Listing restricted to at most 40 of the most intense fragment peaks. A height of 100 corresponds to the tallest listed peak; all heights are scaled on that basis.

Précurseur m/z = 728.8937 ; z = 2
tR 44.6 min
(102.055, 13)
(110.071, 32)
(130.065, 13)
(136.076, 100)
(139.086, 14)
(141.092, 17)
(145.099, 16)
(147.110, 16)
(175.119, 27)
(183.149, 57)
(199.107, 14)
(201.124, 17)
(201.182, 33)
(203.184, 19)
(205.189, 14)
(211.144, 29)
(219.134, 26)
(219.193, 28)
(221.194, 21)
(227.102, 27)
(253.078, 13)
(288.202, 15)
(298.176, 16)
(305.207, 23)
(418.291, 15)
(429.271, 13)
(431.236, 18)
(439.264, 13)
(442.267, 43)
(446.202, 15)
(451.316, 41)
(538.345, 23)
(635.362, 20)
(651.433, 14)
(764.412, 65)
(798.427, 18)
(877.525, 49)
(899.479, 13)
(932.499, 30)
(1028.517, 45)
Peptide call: [+304.2054]-TTAGYTEPISL [99%]
Modifications: an iTRAQ 8-plex tag on the N-terminus
Calculated mass: 1455.7764 Da
Intensity explained: 27%
Bonds covered: 5 of 10
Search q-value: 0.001
From protein: Putative lysosomal alpha-glucosidase-like (C7M84_015579, A0A3R7LY80)
Protein positions: 428-438
Taxon: Penaeus vannamei
Measured neutral mass: 1455.773 Da
Cleavage: one end was not made by the enzyme
Residues whose order the peaks leave open: T1-G4, P8-I9, S10-L11
Fragment ions: 102.055 [imm E]; 136.076 [imm Y]; 201.124 [y2-H2O+]; 219.134 [y2+]; 298.176 [internal-PIS]; 429.271 [y4+]; 635.362 [b4+]; 798.427 [b5+]; 899.479 [b6+]; 1028.517 [b7+]

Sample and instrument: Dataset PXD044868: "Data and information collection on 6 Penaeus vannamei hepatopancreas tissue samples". The material is from Penaeus vannamei. The sample: material: hepatopancreas; treatment: white spot syndrome virus infection; time: 12 h post infection. Protease used: trypsin. These spectra were measured on Q Exactive HF.